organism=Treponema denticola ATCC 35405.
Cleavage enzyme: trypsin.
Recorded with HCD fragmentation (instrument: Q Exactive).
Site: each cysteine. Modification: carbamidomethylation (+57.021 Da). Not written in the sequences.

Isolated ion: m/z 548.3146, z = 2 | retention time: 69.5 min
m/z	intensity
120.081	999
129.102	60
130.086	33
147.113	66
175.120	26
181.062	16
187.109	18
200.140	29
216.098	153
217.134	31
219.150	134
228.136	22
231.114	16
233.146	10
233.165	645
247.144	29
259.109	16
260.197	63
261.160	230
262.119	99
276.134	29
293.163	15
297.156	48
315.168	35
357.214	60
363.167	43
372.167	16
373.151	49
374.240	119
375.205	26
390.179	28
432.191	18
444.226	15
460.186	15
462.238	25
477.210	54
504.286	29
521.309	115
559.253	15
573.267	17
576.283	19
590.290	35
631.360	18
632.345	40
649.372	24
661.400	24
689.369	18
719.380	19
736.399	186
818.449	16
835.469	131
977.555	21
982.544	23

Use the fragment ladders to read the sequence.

For the precursor at m/z 548.3146 in charge state 2+, the neutral mass is 1094.615 Da.

Reading the y ions from the C-terminus, with water plus a proton (19.018) as the start:
y1 147.113: +128.095 = K
y2 260.197: +113.084 = L/I
y3 374.240: +114.043 = N
y4 521.309: +147.069 = F
y5 649.372: +128.063 = Q
y6 736.399: +87.027 = S
y7 835.469: +99.070 = V
y8 982.544: +147.075 = F
Delta (MH+ - last y): 113.08 = L/I

Spectrum assigned to LFVSQFNLK (calc. 1094.612 Da). These steps cannot tell L from I.

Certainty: very strong
Peak assignments: y1 147.113, y2 260.197, y3 374.240, y4 521.309, y5 649.372, y6 736.399, y7 835.469, y8 982.544, b2 261.160, y1-H2O 129.102, y1-NH3 130.086, y3-NH3 357.214, y4-NH3 504.286, y5-NH3 632.345, y6-NH3 719.380, y7-NH3 818.449, a2 233.165, int(VS) 187.109, int(NL-CO) 200.140, int(SQ) 216.098, int(FV-CO) 219.150, int(NL) 228.136, int(FV) 247.144, int(FN) 262.119, int(QF) 276.134, int(VSQ-H2O) 297.156, int(VSQ) 315.168, int(SQF) 363.167, int(FNL) 375.205, int(QFN) 390.179, int(FVSQ) 462.238, int(SQFN) 477.210, immonium F 120.081